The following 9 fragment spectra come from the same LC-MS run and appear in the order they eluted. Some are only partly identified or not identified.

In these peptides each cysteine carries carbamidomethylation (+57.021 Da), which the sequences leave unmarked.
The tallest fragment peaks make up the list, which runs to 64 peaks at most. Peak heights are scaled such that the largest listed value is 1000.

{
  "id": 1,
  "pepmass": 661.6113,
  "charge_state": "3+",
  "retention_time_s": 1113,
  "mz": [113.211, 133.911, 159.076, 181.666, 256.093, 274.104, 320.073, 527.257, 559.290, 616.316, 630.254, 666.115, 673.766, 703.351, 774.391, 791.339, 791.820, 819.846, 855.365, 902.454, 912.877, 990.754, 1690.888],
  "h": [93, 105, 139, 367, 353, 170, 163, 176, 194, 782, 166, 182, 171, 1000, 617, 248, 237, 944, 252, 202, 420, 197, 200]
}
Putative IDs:
1. GTDAGGDQGGDQQASGGQQAR + a sodium ion in place of a proton (+21.982 Da) (site open) (confidence 0.40)
Fragment ions: 559.290 [y5+], 616.316 [y6+], 703.351 [y7+], 774.391 [y8+], 902.454 [y9+], 791.339 [y16++], 819.846 [y17++], 855.365 [y18++], 912.877 [y19++], 159.076 [b2+], 274.104 [b3+], 256.093 [b3-H2O+]

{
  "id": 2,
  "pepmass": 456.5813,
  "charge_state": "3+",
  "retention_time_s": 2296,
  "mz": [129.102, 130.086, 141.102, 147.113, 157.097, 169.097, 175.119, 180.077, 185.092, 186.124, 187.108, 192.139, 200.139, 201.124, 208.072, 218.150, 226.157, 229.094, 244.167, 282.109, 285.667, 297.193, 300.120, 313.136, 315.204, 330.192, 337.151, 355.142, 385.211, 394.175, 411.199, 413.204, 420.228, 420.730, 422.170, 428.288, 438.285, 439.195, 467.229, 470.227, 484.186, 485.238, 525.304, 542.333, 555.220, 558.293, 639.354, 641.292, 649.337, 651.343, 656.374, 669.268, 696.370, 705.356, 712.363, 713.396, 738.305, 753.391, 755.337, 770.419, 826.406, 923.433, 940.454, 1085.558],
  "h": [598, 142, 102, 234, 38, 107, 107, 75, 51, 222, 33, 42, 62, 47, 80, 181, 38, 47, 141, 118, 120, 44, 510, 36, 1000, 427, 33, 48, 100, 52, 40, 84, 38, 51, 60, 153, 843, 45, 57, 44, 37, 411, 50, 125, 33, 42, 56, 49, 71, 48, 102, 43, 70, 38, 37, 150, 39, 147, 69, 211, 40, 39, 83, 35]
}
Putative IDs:
1. GKPSDLGGNNLPAK (confidence 0.99)
Fragment ions: 147.113 [y1+], 218.150 [y2+], 315.204 [y3+], 428.288 [y4+], 542.333 [y5+], 656.374 [y6+], 713.396 [y7+], 770.419 [y8+], 1085.558 [y11+], 186.124 [b2+], 485.238 [b5+], 712.363 [b8+], 826.406 [b9+], 940.454 [b10+], 129.102 [y1-H2O+], 130.086 [y1-NH3+], 200.139 [y2-H2O+], 201.124 [y2-NH3+], 297.193 [y3-H2O+], 525.304 [y5-NH3+], 639.354 [y6-NH3+], 696.370 [y7-NH3+], 753.391 [y8-NH3+], 169.097 [b2-NH3+], 467.229 [b5-H2O+], 157.097 [internal PS-CO], 185.092 [internal PS], 226.157 [internal KP], 229.094 [internal NN], 282.109 [internal PSD-H2O], 300.120 [internal PSD], 413.204 [internal PSDL], 470.227 [internal PSDLG]

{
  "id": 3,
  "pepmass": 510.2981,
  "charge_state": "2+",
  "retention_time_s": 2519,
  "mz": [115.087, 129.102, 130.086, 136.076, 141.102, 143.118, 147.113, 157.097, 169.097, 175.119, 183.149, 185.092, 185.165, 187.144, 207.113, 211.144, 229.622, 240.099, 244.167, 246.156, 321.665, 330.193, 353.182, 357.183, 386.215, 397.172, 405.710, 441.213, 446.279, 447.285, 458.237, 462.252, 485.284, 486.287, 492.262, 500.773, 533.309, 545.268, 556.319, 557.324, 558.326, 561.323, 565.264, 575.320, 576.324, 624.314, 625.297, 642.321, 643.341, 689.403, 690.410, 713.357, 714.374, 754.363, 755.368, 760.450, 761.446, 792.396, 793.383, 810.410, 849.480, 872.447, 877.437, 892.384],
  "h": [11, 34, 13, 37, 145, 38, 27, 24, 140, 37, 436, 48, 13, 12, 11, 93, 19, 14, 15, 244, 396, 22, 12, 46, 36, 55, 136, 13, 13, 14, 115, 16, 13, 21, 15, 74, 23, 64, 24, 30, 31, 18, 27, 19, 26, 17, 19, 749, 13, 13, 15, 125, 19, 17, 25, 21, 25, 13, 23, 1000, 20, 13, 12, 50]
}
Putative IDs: no confident match

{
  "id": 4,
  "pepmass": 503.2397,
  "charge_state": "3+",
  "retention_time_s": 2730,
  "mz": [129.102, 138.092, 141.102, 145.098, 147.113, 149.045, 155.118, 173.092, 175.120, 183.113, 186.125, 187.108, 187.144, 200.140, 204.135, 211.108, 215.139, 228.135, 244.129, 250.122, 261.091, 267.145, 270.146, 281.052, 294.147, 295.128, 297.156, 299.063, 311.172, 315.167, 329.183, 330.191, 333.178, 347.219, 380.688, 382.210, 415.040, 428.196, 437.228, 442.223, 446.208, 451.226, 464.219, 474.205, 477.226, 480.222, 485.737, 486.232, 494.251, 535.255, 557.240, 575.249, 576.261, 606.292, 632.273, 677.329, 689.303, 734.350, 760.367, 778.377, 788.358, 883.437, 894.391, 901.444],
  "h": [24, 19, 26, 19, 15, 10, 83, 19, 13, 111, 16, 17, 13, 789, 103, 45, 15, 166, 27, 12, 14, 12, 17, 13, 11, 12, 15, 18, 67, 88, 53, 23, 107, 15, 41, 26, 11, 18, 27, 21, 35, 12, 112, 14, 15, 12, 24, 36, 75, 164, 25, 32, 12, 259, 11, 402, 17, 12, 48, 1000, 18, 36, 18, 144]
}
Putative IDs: unidentified

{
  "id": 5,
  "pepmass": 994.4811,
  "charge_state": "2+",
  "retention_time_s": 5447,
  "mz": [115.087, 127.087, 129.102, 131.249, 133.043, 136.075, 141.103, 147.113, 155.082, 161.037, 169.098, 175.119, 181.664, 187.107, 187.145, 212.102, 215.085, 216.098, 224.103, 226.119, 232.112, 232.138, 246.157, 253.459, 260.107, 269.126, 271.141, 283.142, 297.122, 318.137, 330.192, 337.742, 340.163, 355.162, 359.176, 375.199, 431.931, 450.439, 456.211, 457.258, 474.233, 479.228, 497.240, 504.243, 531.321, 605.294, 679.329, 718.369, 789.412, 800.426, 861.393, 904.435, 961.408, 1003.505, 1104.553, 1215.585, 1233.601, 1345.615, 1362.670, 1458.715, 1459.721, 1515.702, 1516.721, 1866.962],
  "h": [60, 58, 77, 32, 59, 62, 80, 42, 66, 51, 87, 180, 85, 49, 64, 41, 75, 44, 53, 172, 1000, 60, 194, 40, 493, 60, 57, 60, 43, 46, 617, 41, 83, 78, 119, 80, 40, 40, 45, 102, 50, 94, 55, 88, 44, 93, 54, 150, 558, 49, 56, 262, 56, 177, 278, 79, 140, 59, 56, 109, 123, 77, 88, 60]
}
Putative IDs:
1. CVVNGPQETVDALTEEAR (confidence 0.90)
Fragment ions: 175.119 [y1+], 246.157 [y2+], 375.199 [y3+], 504.243 [y4+], 605.294 [y5+], 718.369 [y6+], 789.412 [y7+], 904.435 [y8+], 1003.505 [y9+], 1104.553 [y10+], 1233.601 [y11+], 1458.715 [y13+], 260.107 [b2+], 359.176 [b3+], 1215.585 [y11-H2O+], 133.043 [a1+], 232.112 [a2+], 127.087 [internal GP-CO], 155.082 [internal GP], 226.119 [internal PQ], 269.126 [internal NGP], 271.141 [internal VNG], 283.142 [internal GPQ], 355.162 [internal PQE], 456.211 [internal PQET], 1459.721 [y13+ isotope]

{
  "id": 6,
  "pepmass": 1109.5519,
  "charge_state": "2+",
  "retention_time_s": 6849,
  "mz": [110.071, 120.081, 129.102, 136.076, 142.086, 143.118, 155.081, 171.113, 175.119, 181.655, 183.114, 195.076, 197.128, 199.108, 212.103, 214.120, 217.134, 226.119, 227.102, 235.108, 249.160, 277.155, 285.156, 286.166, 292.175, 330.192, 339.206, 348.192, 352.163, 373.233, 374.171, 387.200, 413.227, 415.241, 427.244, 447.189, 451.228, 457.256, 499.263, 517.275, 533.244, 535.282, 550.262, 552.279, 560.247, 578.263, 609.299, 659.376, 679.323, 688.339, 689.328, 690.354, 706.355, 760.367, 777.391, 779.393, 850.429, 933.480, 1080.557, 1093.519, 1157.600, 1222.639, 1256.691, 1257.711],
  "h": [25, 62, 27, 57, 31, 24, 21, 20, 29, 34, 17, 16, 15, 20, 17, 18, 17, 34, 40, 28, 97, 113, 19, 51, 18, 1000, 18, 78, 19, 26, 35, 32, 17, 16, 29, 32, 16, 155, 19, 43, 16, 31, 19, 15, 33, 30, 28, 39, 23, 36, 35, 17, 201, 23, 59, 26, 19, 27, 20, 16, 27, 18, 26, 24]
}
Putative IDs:
1. LYAVNPEFGFFGVAPGTNW(+3.99)K (confidence 0.35)
Fragment ions: 451.228 [y3+], 552.279 [y4+], 609.299 [y5+], 706.355 [y6+], 777.391 [y7+], 933.480 [y9+], 1080.557 [y10+], 277.155 [b2+], 348.192 [b3+], 129.102 [y1-H2O+], 688.339 [y6-H2O+], 689.328 [y6-NH3+], 760.367 [y7-NH3+], 249.160 [a2+], 226.119 [internal APG], 285.156 [internal AVN], 374.171 [internal PEF], 560.247 [internal PGTNW(+3.99)], 578.263 [internal PEFGF], 120.081 [Imm-F], 136.076 [Imm-Y]

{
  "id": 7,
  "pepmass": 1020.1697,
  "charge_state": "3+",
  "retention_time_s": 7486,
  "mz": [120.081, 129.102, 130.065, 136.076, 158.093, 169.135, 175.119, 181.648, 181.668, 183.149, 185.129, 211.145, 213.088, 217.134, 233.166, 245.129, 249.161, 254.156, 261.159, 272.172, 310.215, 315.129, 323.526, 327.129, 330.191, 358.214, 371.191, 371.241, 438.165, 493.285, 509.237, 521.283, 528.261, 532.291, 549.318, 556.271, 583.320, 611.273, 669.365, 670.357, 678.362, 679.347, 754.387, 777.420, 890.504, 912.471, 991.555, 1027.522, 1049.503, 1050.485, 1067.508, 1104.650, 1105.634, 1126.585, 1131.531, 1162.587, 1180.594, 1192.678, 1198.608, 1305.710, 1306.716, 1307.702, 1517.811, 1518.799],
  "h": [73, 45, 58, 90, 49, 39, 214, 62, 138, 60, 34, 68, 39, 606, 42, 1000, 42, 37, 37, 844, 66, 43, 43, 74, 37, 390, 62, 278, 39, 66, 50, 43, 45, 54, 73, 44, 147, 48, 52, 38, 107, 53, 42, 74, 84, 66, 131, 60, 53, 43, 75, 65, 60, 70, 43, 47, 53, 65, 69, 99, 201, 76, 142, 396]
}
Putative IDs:
1. ALEGDAKWVASVEELM(+15.99)NAVDESIPDPVR as its M+2 isotope (confidence 0.55)
Fragment ions: 175.119 [y1+], 371.241 [y3+], 583.320 [y5+], 912.471 [y8+], 1027.522 [y9+], 1126.585 [y10+], 185.129 [b2+], 371.191 [b4+], 158.093 [y1-NH3+], 1180.594 [y11-NH3+], 556.271 [b11-NH3++]

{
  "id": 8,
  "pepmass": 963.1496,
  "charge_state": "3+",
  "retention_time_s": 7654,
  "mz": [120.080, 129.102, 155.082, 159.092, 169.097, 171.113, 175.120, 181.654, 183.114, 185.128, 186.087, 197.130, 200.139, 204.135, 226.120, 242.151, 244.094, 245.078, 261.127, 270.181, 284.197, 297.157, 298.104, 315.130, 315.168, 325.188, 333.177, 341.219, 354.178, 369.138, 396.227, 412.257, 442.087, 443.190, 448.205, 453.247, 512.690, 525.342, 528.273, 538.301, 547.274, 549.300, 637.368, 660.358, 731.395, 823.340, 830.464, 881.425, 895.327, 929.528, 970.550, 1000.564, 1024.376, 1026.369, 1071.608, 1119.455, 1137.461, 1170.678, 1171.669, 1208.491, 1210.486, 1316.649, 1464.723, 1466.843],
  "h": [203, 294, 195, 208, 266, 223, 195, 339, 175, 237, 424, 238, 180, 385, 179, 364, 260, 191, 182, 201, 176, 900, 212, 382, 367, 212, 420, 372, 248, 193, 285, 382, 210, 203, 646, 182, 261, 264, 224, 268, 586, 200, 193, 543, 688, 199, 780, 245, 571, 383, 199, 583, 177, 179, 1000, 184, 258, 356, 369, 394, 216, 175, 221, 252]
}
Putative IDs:
1. ANEAGIGLDELAITPAQVAAVVALVDEGK with an iron(III) ion in place of three protons (+52.911 Da); the site is not settled (confidence 0.90)
Fragment ions: 204.135 [y2+], 333.177 [y3+], 448.205 [y4+], 547.274 [y5+], 660.358 [y6+], 731.395 [y7+], 830.464 [y8+], 929.528 [y9+], 1000.564 [y10+], 1071.608 [y11+], 1170.678 [y12+], 186.087 [b2+], 315.130 [b3+], 443.190 [b5+], 129.102 [y1-H2O+], 315.168 [y3-H2O+], 298.104 [b3-NH3+], 369.138 [b4-NH3+], 169.097 [internal PA], 171.113 [internal GI], 185.128 [internal LA], 242.151 [internal AGI], 244.094 [internal NE], 245.078 [internal DE], 270.181 [internal AVV], 284.197 [internal IGL], 297.157 [internal PAQ], 341.219 [internal GIGL], 396.227 [internal PAQV], 538.301 [internal PAQVAA]

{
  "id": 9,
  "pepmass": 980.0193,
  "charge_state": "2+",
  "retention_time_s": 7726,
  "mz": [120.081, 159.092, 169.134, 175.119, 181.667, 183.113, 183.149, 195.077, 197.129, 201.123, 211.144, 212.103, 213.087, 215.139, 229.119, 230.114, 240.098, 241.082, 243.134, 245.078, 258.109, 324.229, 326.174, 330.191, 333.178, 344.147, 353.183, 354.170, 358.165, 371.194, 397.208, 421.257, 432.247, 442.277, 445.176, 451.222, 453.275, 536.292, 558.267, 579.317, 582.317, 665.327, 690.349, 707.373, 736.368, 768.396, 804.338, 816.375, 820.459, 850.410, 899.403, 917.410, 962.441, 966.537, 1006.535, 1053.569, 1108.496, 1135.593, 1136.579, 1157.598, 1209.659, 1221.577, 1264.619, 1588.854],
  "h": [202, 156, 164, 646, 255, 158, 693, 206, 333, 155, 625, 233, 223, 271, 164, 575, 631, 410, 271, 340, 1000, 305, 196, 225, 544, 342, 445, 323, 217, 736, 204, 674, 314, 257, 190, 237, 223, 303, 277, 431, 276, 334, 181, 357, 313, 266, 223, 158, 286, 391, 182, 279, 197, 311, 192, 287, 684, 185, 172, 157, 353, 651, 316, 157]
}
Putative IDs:
1. QELPLIEEWLQFVGEK as its M+1 isotope (confidence 0.99)
Fragment ions: 333.178 [y3+], 432.247 [y4+], 579.317 [y5+], 707.373 [y6+], 820.459 [y7+], 1006.535 [y8+], 1135.593 [y9+], 1264.619 [y10+], 258.109 [b2+], 371.194 [b3+], 690.349 [y6-NH3+], 240.098 [b2-H2O+], 241.082 [b2-NH3+], 353.183 [b3-H2O+], 354.170 [b3-NH3+], 451.222 [b4-NH3+], 230.114 [a2+], 324.229 [internal LPL], 445.176 [internal EEW], 453.275 [internal ELPL], 582.317 [internal PLIEE], 768.396 [internal PLIEEW], 120.081 [Imm-F], 159.092 [Imm-W]

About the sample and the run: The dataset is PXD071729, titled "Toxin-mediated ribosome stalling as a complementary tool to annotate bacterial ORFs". Source species: Mycobacterium tuberculosis H37Rv. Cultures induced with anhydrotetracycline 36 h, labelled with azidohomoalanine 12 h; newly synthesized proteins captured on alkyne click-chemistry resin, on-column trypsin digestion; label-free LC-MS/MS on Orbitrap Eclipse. Protease: trypsin. Run on Orbitrap Eclipse.